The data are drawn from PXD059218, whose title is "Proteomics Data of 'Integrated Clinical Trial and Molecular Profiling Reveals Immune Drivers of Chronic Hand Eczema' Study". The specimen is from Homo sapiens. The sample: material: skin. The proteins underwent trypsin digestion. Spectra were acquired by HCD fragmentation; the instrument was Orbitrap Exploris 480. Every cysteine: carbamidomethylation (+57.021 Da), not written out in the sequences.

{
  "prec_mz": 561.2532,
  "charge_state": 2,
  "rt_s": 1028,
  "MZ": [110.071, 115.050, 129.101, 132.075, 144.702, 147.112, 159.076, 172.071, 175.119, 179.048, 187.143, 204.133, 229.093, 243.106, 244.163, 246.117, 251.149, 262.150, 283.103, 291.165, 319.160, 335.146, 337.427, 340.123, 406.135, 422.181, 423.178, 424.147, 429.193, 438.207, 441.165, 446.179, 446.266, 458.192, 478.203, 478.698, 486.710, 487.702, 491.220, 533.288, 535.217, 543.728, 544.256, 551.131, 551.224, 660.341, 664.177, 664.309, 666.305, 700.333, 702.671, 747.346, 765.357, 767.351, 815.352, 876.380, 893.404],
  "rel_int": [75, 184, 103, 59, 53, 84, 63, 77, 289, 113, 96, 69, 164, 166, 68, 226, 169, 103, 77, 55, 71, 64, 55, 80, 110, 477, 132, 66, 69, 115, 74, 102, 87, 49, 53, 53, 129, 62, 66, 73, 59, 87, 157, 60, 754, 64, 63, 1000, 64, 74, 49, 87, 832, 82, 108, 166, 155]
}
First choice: GGNQTLESCR
Estimated confidence: almost certain
Modified residues: only the fixed ones | Molecular formula: C42H72N16O18S | Mass error: -1.1 ppm | Organism: Homo sapiens
Assigned peaks:
b2	115.050
int. GN	172.071
y1	175.119
b3	229.093
int. NQ	243.106
y2	335.146
b4-NH3	340.123
y3	422.181
y7-H2O^2	438.207
b5-NH3	441.165
b5	458.192
y4	551.224
y5	664.309
b7	700.333
y6-H2O	747.346
y6	765.357
y7-NH3	876.380
y7	893.404